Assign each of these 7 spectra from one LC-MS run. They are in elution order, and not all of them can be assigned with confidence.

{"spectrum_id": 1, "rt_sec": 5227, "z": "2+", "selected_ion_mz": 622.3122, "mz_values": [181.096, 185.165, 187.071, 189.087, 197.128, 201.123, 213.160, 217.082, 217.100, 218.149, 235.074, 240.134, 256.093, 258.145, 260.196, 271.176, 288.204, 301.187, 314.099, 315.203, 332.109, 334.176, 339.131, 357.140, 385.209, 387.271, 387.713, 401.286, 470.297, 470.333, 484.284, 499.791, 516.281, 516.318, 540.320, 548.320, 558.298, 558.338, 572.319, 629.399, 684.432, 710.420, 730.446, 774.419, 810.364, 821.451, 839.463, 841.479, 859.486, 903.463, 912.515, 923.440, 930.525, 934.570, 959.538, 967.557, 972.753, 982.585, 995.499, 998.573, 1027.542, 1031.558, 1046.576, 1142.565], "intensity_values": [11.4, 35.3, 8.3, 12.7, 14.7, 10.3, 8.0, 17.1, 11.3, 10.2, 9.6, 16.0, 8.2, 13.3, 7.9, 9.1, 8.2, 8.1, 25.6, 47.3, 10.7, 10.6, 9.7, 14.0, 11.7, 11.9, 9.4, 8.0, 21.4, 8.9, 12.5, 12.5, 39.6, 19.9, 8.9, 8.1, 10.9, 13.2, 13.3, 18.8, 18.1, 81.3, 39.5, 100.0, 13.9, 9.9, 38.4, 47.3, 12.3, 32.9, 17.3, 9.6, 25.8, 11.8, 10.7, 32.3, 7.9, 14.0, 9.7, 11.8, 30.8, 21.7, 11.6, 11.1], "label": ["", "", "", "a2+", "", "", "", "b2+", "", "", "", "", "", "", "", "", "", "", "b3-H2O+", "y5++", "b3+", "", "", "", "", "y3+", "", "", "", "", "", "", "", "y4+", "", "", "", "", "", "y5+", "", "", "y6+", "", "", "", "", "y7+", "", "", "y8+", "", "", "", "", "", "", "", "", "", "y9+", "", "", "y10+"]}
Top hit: TDDAE[Dehydrated]TIEIVR (prob. 0.50) / TDD[Dehydrated]AETIEIVR (prob. 0.35) / other (prob. 0.15)
The doubt is over which residue is modified.
Protein match: Porphobilinogen deaminase (hemC, Q8KCJ4)
Position in protein: 206-216
Precursor neutral mass: 1242.610 Da

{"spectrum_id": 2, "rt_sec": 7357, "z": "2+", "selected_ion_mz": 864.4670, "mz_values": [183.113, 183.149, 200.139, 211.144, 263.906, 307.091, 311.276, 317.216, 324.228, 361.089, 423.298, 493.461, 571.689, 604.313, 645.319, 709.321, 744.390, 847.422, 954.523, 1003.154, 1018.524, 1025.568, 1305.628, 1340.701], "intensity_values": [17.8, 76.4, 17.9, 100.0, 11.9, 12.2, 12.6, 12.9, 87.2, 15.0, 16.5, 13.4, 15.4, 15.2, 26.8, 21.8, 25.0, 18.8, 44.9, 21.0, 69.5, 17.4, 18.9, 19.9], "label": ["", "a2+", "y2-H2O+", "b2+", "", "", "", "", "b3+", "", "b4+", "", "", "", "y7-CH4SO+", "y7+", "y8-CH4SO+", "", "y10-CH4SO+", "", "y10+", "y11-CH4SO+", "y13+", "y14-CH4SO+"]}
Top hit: PLLVSEAPIVGTGM[Oxidation]EAK (prob. 0.90)
Protein match: DNA-directed RNA polymerase subunit beta (rpoB, Q8KG15)
Position in protein: 679-695
Precursor neutral mass: 1726.919 Da

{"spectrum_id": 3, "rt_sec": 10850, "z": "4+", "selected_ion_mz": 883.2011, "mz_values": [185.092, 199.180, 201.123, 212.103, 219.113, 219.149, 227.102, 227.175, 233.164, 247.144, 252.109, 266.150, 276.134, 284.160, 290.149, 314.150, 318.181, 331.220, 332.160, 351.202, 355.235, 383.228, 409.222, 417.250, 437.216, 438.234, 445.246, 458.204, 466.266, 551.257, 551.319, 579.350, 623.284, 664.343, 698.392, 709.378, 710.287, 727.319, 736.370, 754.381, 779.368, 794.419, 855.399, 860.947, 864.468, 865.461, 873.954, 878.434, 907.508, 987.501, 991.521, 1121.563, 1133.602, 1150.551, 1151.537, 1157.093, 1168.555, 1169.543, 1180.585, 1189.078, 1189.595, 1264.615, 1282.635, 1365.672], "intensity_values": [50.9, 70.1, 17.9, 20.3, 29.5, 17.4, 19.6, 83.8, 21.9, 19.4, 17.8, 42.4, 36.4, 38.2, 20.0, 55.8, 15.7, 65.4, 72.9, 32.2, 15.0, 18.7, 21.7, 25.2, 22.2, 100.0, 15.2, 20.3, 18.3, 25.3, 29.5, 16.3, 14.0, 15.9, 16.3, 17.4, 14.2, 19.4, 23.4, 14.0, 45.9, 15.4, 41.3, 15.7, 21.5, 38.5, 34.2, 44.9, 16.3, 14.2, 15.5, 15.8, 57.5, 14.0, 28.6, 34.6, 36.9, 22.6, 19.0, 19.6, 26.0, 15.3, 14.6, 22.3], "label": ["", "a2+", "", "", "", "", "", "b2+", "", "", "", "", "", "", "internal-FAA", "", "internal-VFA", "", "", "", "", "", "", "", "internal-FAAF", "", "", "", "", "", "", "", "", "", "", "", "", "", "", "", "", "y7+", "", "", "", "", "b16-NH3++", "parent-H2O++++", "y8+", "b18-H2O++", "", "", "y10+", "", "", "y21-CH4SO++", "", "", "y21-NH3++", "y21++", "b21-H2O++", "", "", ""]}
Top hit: LLVFAAFQFDPEAAKDIDEM[Oxidation]KPELAGMQFLK picked at isotope +1 (prob. 0.60) / other (prob. 0.40)
Precursor neutral mass: 3528.775 Da (M+1 peak)

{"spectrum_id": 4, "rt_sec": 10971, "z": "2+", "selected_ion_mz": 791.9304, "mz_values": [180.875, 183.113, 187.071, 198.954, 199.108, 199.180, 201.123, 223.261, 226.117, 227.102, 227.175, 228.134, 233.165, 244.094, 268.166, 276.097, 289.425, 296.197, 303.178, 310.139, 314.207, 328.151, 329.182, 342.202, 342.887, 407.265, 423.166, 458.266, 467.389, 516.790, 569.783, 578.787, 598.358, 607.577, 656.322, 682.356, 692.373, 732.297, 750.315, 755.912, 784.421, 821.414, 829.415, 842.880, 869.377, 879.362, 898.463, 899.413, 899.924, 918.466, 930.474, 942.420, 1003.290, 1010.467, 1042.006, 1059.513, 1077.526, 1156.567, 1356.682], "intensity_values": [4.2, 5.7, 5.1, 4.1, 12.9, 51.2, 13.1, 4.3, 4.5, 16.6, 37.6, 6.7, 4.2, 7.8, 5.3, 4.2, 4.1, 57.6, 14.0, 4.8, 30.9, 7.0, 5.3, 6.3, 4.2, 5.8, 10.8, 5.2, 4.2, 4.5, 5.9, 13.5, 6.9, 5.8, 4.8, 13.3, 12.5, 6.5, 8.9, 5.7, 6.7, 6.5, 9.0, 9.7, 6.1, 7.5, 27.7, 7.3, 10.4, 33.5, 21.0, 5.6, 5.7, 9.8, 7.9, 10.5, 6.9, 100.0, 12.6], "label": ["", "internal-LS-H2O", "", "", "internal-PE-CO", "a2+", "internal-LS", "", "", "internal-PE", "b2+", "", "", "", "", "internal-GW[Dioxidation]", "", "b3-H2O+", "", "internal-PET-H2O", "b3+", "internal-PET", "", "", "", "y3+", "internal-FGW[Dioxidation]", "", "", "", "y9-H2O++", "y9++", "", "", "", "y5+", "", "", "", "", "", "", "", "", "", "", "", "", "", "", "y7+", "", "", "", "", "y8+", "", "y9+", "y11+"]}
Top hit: LLSLPETFGW[Dioxidation]FIK (prob. 0.90)
Protein match: arsenite-transporting ATPase (CT0980, Q8KDR5)
Position in protein: 142-154
Precursor neutral mass: 1581.846 Da

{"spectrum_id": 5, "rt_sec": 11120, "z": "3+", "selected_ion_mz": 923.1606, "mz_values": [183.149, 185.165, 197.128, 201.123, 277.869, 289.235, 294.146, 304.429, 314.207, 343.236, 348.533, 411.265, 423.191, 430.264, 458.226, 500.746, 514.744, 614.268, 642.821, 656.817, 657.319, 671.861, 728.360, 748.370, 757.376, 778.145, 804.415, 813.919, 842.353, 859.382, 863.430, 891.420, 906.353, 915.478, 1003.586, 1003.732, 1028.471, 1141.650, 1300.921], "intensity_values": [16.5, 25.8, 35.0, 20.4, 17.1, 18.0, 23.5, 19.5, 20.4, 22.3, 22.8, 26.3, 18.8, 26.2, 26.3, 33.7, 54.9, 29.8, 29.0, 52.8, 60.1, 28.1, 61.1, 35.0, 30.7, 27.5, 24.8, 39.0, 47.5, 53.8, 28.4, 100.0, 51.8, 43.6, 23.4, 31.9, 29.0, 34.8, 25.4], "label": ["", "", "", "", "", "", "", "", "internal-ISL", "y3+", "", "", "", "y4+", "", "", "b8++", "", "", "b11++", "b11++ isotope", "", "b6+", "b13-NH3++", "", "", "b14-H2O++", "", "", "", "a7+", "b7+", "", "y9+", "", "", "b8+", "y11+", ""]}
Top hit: REDVVEYHVGQISLLIDALADSPVK picked at isotope +1 (prob. 0.85) / REDVVEYHVGQ[Deamidated]ISLLIDALADSPVK (prob. 0.05)
Either deamidation, or the instrument picked a heavier isotope.
Protein match: NAD-dependent epimerase/dehydratase domain-containing protein (CT0189, Q8KFY1)
Position in protein: 80-104
Precursor neutral mass: 2766.460 Da (M+1 peak)

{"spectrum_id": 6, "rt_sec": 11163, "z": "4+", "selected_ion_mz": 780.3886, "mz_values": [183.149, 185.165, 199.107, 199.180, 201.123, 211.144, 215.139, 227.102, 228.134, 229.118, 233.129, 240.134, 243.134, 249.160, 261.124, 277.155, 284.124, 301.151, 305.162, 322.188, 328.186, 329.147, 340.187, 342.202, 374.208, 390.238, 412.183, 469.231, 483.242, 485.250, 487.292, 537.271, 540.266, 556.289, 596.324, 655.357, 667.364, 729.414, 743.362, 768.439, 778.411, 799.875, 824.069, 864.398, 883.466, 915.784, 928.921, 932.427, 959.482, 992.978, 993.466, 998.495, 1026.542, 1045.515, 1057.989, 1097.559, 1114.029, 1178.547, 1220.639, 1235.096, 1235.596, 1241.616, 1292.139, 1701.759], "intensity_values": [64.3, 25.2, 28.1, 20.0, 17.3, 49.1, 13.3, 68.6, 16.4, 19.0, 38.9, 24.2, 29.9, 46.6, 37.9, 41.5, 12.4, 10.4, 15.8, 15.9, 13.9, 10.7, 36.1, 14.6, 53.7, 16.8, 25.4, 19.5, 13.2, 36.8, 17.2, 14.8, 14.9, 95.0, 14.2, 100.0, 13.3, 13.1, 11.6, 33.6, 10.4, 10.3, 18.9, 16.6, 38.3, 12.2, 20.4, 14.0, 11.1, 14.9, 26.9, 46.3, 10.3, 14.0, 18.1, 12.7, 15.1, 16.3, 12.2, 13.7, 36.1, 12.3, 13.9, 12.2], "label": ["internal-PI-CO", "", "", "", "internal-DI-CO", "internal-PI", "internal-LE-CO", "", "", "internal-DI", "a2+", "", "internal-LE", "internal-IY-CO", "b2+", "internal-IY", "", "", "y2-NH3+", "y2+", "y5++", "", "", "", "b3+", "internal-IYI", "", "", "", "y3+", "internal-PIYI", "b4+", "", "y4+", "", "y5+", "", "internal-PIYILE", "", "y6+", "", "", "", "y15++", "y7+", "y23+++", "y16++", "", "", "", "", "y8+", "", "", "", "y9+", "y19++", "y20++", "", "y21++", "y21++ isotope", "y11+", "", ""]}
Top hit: YPIYILELEKEETSFGSVDDIVAYFR, carrying a sodium ion in place of a proton (+21.982 Da) at an undetermined site (prob. 0.90)
Protein match: Uncharacterized protein (CT2131, Q8KAM5)
Position in protein: 25-50
Precursor neutral mass: 3117.525 Da

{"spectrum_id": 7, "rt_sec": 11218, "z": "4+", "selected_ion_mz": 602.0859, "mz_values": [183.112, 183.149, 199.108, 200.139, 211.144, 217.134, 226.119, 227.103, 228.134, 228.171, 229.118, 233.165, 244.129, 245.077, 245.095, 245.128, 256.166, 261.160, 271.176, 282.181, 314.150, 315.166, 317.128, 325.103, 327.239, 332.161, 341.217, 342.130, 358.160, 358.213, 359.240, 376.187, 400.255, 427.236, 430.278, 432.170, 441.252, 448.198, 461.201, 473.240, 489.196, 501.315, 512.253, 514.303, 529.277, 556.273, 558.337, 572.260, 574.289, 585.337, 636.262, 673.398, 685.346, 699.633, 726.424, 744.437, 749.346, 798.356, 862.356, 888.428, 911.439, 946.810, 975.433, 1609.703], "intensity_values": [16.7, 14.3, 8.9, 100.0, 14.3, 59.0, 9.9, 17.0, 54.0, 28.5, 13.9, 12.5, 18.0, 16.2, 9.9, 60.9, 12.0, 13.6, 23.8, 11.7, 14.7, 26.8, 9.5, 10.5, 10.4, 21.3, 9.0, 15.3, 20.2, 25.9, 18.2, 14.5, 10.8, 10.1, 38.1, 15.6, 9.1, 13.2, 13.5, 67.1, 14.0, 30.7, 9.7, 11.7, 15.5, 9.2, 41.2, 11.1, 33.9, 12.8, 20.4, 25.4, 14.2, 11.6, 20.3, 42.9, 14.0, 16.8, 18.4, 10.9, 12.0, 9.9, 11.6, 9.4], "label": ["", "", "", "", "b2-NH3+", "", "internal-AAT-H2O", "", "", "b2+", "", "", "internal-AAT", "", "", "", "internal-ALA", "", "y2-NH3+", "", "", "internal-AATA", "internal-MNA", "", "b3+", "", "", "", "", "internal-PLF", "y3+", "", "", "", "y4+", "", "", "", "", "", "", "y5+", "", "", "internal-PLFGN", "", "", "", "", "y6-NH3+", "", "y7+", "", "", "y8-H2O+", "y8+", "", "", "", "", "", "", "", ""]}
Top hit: VKVPLFGNYNVMNALAATAAAIR picked at isotope +1 (prob. 0.90)
Protein match: UDP-N-acetylmuramate:L-alanyl-gamma-D-glutamyl-meso-diaminopimelate ligase (mpl, Q8KCE3)
Position in protein: 279-301
Precursor neutral mass: 2404.314 Da (M+1 peak)

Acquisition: The sample under study is from Chlorobaculum tepidum TLS. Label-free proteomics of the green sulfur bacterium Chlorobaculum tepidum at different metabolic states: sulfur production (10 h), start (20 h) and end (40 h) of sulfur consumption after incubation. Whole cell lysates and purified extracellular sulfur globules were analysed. Sample details: material: whole cell lysate; time: 40 hours post incubation. The proteins underwent trypsin digestion. Fragmentation was carried out by HCD.